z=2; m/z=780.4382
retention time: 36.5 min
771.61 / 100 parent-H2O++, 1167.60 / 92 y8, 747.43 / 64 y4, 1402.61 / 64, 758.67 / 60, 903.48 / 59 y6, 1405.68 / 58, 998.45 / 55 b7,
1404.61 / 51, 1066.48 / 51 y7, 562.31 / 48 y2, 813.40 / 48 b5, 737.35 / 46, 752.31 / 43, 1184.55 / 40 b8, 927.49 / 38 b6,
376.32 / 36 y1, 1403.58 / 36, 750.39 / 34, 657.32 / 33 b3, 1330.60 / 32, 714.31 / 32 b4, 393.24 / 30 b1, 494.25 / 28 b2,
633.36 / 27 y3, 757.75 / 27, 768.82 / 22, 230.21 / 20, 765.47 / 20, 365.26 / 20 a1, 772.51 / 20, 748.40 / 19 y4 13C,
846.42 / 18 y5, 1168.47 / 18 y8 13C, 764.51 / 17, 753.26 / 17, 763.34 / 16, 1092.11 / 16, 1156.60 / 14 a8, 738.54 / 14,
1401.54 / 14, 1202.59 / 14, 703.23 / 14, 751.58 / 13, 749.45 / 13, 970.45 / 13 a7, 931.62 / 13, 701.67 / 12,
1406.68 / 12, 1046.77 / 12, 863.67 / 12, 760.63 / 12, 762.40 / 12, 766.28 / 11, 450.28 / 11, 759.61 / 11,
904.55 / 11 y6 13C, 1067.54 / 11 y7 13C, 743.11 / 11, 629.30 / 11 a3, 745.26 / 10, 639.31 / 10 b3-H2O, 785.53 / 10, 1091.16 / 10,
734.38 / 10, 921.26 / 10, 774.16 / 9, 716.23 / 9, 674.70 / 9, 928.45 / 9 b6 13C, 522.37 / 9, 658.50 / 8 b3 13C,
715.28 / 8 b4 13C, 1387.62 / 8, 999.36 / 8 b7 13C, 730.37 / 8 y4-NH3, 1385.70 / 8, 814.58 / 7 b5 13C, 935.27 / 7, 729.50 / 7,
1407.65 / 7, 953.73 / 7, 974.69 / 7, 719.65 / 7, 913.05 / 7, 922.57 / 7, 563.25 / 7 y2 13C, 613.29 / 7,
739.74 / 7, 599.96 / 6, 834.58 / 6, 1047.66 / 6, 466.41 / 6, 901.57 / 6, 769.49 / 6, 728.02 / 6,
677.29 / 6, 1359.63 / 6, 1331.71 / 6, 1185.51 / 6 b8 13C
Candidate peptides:
#1 [+229.1629]-YTYGVNAWK[+229.1629] | 99%
Mods: a TMT 6/10/11-plex tag on the N-terminus and a TMT 6/10/11-plex tag on K9; Error: +4.4 ppm; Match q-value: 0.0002; Order taken from the database: none

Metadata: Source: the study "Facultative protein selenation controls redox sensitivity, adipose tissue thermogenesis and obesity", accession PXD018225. The sample analysed here came from Mus musculus. Protease used: trypsin. Run on LTQ Orbitrap Velos, fragmented with CID. MS2 resolution: low (0.5 m/z tolerance).